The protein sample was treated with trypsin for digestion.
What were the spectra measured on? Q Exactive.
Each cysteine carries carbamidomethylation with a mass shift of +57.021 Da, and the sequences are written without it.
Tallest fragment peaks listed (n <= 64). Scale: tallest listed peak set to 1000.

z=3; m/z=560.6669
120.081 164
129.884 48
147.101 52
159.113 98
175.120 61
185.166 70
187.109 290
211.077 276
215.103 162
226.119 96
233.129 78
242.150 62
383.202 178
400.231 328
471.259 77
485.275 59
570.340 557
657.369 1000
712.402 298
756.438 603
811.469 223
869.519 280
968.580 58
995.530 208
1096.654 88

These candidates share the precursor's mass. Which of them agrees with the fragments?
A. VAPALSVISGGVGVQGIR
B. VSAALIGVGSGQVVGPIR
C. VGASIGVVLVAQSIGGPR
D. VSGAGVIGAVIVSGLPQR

D fits best. Matched b and y ions: 1 for A, 3 for B, 3 for C and 12 for D.

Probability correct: 0.99
Fragment assignments:
y1 +R 175.12
y3 +PQ 400.23
y5 +GL 570.34
y6 +S 657.37
y7 +V 756.44
y8 +I 869.52
y9 +V 968.58
y11 +GA 1096.65
b2 +VS 187.11
b6 471.26
b9 +IGA 712.40
b10 +V 811.47
y3-NH3 383.20
b3-H2O 226.12
a2 159.11
int(IGA) 242.15